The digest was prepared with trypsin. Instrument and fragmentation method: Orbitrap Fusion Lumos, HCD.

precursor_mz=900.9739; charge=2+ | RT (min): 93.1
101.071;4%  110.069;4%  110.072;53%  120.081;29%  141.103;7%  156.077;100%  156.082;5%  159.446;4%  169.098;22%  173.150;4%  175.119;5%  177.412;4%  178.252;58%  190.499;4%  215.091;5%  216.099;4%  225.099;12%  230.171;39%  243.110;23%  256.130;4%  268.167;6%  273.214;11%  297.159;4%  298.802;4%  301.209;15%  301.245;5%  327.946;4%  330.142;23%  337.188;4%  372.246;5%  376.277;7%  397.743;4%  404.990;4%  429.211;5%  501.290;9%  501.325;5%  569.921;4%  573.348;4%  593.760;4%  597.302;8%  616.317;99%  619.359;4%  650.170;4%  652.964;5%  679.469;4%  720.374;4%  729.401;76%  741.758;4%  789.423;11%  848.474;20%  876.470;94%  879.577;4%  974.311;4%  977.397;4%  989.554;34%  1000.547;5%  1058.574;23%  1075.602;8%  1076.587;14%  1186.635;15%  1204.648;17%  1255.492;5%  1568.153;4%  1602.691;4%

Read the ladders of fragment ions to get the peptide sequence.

Precursor record: m/z 900.9739 | charge 2+ | neutral mass 1799.933 Da.

y series from the C-terminal end, starting value H2O + H+ (19.018):
y1 156.077: +137.059 = H
y2 243.110: +87.033 = S
y3 330.142: +87.032 = S
y4 429.211: +99.069 = V
y6 597.302: +168.091 = a gap (could be A + P, in either order)
Interval from the last y ion to the full peptide (MH+): 1203.64 = residues not identified by this step

The b-ion series, read from the N-terminus, with a start of 1.007 (one proton):
b1 301.209: +300.202 = A with the terminal +229.16
b2 372.246: +71.037 = A
b3 501.290: +129.044 = E
b4 616.317: +115.027 = D
b5 729.401: +113.084 = L/I
b6 876.470: +147.069 = F
b7 989.554: +113.084 = L/I
b8 1076.587: +87.033 = S
b9 1204.648: +128.061 = Q

That gives (tmt)-AAEDLFLSQ<168.091>VSSH; these steps do not settle the rest. Mass does not tell L from I, so L stands for either.

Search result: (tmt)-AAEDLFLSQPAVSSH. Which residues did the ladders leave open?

168.091 Da is PA, whose residues add up to 168.090.
Whole peptide: calculated 1799.926 Da, measured 1799.933.

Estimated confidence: 0.99
Peak assignments: 156.077 [y1]; 616.317 [b4]; 876.470 [b6]; 729.401 [b5]; 110.072 [H immonium]; 230.171 [cleaved tag]; 989.554 [b7]; 120.081 [F immonium]; 243.110 [y2]; 1058.574 [b8-H2O]; 330.142 [y3]; 169.098 [internal PA]; 848.474 [a6]; 1204.648 [b9]; 1186.635 [b9-H2O]; 301.209 [b1]; 1076.587 [b8]; 225.099 [y2-H2O]; 273.214 [a1]; 501.290 [b3]; 597.302 [y6]; 141.103 [internal PA-CO]; 268.167 [internal PAV]; 372.246 [b2]; 429.211 [y4]; 101.071 [Q immonium]; 216.099 [internal SQ]; 297.159 [internal QPA]